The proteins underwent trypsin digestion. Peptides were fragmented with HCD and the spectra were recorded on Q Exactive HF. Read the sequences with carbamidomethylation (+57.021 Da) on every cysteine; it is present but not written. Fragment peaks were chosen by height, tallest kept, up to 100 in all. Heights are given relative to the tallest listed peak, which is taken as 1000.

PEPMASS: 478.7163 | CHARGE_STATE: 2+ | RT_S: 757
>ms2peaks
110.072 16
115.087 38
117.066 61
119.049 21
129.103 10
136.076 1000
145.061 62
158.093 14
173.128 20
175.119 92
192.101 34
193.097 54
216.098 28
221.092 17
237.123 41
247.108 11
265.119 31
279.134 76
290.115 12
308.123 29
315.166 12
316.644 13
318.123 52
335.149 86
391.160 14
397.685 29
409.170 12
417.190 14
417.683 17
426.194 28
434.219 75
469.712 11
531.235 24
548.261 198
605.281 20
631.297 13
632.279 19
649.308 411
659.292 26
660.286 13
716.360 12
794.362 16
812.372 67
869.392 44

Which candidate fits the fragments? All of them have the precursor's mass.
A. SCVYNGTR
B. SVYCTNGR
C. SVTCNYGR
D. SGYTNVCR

Candidate D.

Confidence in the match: 0.99
Annotation: 117.07 is a2, 136.08 is Y immonium, 145.06 is b2, 158.09 is y1-17, 175.12 is y1, 193.10 is int. GY-28, 216.10 is int. TN, 221.09 is int. GY, 237.12 is int. YT-28, 247.11 is int. YT-18, 265.12 is int. YT, 290.12 is b3-18, 308.12 is b3, 315.17 is int. TNV, 316.64 is y5-17^2+, 318.12 is y2-17, 335.15 is y2, 391.16 is b4-18, 397.69 is y6-18^2+, 409.17 is b4, 417.19 is y3-17, 426.19 is y7-18^2+, 434.22 is y3, 469.71 is precursor-18^2+, 531.24 is y4-17, 548.26 is y4, 631.30 is y5-18, 632.28 is y5-17, 649.31 is y5, 794.36 is y6-18, 812.37 is y6, 869.39 is y7